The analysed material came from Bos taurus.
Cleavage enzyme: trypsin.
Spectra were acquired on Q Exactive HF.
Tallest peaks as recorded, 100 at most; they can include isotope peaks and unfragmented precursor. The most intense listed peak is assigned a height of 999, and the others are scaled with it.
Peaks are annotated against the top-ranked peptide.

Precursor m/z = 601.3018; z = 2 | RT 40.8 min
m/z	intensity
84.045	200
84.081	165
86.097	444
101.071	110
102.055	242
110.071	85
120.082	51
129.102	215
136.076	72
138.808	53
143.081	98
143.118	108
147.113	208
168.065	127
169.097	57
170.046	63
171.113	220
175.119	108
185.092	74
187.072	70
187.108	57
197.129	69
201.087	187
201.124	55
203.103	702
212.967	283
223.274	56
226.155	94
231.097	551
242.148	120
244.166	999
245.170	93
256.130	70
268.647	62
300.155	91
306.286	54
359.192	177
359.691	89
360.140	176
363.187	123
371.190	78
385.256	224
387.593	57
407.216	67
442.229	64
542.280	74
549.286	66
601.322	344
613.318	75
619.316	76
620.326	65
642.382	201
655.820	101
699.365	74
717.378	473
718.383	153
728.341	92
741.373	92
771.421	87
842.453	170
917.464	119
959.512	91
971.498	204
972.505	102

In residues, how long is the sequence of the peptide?
It contains 11 residues.

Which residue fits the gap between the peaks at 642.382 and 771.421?
They sit 129.039 apart, and that matches glutamate (E) (residue mass 129.043).

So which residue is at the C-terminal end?
K (lysine).

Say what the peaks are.
147.113 is y1 +K, 244.166 is y2 +P, 359.192 is y3 +D, 642.382 is y6 +GIL, 771.421 is y7 +E, 842.453 is y8 +A, 971.498 is y9 +E, 231.097 is b2 +TE, 360.140 is b3 +E, 129.102 is y1-H2O, 226.155 is y2-H2O, 203.103 is a2, 143.118 is int(GI-CO), 171.113 is int(GI), 187.072 is int(EG), 201.087 is int(EA), 300.155 is int(EGI), 371.190 is int(AEGI), 84.045 is E-H2O immonium, 84.081 is K-NH3 immonium, 86.097 is L/I immonium, 102.055 is E immonium, 245.170 is y2 iso1, 972.505 is y9 iso1

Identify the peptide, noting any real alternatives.
#1 TEEAEGILDPK | 99%

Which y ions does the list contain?
y1, y2, y3, y6, y7, y8 and y9.

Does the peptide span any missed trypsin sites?
None were missed.

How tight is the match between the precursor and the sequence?
Computed m/z 601.3010, giving +1.4 ppm error.

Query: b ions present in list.
b2 and b3.